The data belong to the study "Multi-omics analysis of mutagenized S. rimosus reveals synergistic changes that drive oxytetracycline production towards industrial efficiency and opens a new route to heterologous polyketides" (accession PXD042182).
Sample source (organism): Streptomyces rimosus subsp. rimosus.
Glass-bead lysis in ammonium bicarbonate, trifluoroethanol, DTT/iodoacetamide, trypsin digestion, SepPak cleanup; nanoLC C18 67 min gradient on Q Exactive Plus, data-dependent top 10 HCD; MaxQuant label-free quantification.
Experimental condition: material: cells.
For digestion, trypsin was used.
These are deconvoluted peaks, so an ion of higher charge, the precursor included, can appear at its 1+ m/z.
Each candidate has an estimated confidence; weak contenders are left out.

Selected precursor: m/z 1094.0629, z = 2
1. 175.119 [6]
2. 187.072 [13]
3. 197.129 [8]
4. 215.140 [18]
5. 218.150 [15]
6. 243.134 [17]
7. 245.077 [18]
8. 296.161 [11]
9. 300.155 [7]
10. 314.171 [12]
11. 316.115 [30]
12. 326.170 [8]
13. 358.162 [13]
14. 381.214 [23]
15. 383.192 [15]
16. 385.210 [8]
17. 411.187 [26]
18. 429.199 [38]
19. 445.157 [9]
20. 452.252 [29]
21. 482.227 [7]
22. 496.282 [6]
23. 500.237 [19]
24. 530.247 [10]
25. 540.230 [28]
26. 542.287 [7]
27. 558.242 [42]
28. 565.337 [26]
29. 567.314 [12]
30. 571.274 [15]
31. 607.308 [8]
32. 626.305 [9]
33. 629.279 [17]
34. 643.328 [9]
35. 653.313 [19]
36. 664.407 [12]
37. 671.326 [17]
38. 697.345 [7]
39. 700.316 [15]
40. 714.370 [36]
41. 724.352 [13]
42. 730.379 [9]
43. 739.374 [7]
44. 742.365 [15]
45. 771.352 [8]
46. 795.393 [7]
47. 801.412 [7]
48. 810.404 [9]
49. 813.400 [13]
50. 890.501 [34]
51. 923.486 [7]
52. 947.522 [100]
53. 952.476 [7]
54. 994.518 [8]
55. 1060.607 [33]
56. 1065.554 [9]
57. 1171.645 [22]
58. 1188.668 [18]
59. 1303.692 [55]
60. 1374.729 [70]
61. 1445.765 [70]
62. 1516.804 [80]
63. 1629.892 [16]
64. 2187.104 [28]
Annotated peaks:
* 218.150 = y2 +AK
* 381.214 = y3 +Y
* 452.252 = y4 +A
* 565.337 = y5 +L
* 664.407 = y6 +V
* 890.501 = y8 +PE
* 947.522 = y9 +G
* 1060.607 = y10 +L
* 1188.668 = y11 +Q
* 1303.692 = y12 +D
* 1374.729 = y13 +A
* 1445.765 = y14 +A
* 1516.804 = y15 +A
* 1629.892 = y16 +I
* 243.134 = b2 +EI
* 314.171 = b3 +A
* 429.199 = b4 +D
* 558.242 = b5 +E
* 671.326 = b6 +I
* 742.365 = b7 +A
* 813.400 = b8 +A
* 1171.645 = y11-NH3
* 296.161 = b3-H2O
* 411.187 = b4-H2O
* 540.230 = b5-H2O
* 653.313 = b6-H2O
* 724.352 = b7-H2O
* 795.393 = b8-H2O
* 215.140 = a2
* 530.247 = a5
* 643.328 = a6
* 714.370 = a7
* 187.072 = internal-AD
* 245.077 = internal-DE
* 300.155 = internal-IAD
* 316.115 = internal-ADE
* 326.170 = internal-PEV
* 358.162 = internal-DEI
* 383.192 = internal-GPEV
* 385.210 = internal-EIAA
Ranking:
#1 EIADEIAAADQLGPEVLAYAK 0.99
PTMs: none
Chemical formula: C97H155N23O34
Monoisotopic mass: 2186.1107 Da
Explained intensity: 81%
Bond coverage: 17 of 20
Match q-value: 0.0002
Source protein: Carbamoyl phosphate synthase large chain (carB, A0ABY3ZFN0)
Residues: 473-493
Protein's organism: Streptomyces rimosus
Order not fixed by the main ion series: E1-I2, P14-E15, A20-K21